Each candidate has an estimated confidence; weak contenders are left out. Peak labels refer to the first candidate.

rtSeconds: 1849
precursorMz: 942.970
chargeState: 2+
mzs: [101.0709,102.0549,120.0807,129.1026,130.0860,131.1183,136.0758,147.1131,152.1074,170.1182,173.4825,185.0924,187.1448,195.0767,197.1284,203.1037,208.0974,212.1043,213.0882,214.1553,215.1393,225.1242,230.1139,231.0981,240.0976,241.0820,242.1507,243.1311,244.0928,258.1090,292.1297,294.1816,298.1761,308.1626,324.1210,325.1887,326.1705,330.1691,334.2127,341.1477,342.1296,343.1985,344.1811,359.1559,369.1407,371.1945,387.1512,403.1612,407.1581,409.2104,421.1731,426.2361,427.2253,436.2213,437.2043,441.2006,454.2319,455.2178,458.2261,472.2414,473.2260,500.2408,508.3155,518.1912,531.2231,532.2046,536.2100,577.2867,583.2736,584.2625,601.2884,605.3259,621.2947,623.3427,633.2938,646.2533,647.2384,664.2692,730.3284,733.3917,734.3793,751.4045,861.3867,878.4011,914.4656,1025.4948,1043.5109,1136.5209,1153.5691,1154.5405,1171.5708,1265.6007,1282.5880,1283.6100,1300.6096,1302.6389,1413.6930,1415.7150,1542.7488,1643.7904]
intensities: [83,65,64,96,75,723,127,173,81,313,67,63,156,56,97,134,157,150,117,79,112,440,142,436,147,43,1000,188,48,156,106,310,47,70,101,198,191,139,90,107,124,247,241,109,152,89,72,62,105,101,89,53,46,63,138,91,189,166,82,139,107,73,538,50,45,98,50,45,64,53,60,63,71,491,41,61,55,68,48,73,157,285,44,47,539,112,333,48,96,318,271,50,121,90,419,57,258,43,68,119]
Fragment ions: y1 at 147.1131 | y2 at 294.1816 | y3 at 508.3155 | y4 at 623.3427 | y5 at 751.4045 | y6 at 914.4656 | y7 at 1043.5109 | y8 at 1171.5708 | y9 at 1300.6096 | y10 at 1413.6930 | y11 at 1542.7488 | y12 at 1643.7904 | b2 at 242.1507 | b3 at 343.1985 | b4 at 472.2414 | y1-H2O at 129.1026 | y1-NH3 at 130.0860 | y4-H2O at 605.3259 | y5-H2O at 733.3917 | y5-NH3 at 734.3793 | y7-H2O at 1025.4948 | y8-H2O at 1153.5691 | y8-NH3 at 1154.5405 | y8-H2O(2+) at 577.2867 | y9-H2O at 1282.5880 | b2-NH3 at 225.1242 | b3-H2O at 325.1887 | b3-NH3 at 326.1705 | b4-H2O at 454.2319 | b4-NH3 at 455.2178 | a2 at 214.1553 | int(TE-CO) at 203.1037 | int(QT-H2O) at 212.1043 | int(TE-H2O) at 213.0882 | int(QT) at 230.1139 | int(TE) at 231.0981 | int(EQ-H2O) at 240.0976 | int(QD) at 244.0928 | int(EQ) at 258.1090 | int(YQ) at 292.1297 | int(DK(+86.04)) at 330.1691 | int(QTE-H2O) at 341.1477 | int(TEL) at 344.1811 | int(QTE) at 359.1559 | int(EQE-H2O) at 369.1407 | int(LEQ) at 371.1945 | int(EQE) at 387.1512 | int(QEY-H2O) at 403.1612 | int(YQD) at 407.1581 | int(QEY) at 421.1731 | int(QDK(+86.04)) at 458.2261 | int(TELE) at 473.2260 | int(ELEQ) at 500.2408 | int(YQDK(+86.04)) at 621.2947 | Imm-Q at 101.0709 | Imm-E at 102.0549 | Imm-F at 120.0807 | Imm-Y at 136.0758
Top candidate: LQTELEQEYQDK(+86.04)FK
Certainty: 90%
Modified residues: hydroxyisobutyrylation on K12
Elemental formula: C84H129N19O30
Calculated mass: 1883.9153 Da
Matched intensity: 73%
Backbone bonds with an ion: 12 of 13

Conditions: Taxon: Mus musculus. Brain tissue lysed in 8 M urea, reduced, alkylated, trypsin digested; lactylpeptides enriched with pan anti-lactyllysine antibody beads; nanoLC (EASY-nLC 1000, 15 cm C18) on Q Exactive Plus, DDA top 12. Enzyme: trypsin. Setup: Q Exactive Plus, HCD.